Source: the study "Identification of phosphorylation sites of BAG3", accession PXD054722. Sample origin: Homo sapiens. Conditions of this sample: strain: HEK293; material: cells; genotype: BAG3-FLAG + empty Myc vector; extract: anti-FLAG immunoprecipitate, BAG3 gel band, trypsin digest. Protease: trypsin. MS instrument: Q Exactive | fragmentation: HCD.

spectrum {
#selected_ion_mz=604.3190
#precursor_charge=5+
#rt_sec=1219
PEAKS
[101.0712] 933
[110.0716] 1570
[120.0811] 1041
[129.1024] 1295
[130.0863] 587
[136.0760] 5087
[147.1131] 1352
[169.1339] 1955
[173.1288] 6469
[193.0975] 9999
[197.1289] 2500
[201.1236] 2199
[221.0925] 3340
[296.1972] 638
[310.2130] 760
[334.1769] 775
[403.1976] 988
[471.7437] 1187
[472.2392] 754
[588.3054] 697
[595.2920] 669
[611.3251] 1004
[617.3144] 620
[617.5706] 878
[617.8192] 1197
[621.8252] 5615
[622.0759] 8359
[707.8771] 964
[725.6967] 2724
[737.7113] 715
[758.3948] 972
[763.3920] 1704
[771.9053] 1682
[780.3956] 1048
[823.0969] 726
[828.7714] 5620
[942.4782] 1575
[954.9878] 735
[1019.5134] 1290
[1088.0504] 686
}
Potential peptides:
#1 GYISIPVIHEQN(+0.98)VTRPAAQPSFHQAQK (about even, 40%)
#2 GYISIPVIHEQ(+0.98)NVTRPAAQPSFHQAQK (less likely, 20%)
#3 GYISIPVIHEQNVTRPAAQ(+0.98)PSFHQAQK (less likely, 20%)
Localization is not certain.
Observed mass: 3016.559 Da
Peaks accounted for (best match): immonium Q 101.0712, immonium H 110.0716, immonium F 120.0811, y1-H2O 129.1024, y1-NH3 130.0863, immonium Y 136.0760, y1 147.1131, internal PV-CO 169.1339, internal IS-CO 173.1288, a2 193.0975, internal PV 197.1289, internal IS 201.1236, b2 221.0925, internal IPV 310.2130, b3 334.1769, b4-H2O 403.1976, y8²⁺ 471.7437, y5 611.3251, y19³⁺ 725.6967, y6 758.3948, y20³⁺ 763.3920, y22³⁺ 828.7714, y8 942.4782, y17²⁺ 954.9878, y18²⁺ 1019.5134, y19²⁺ 1088.0504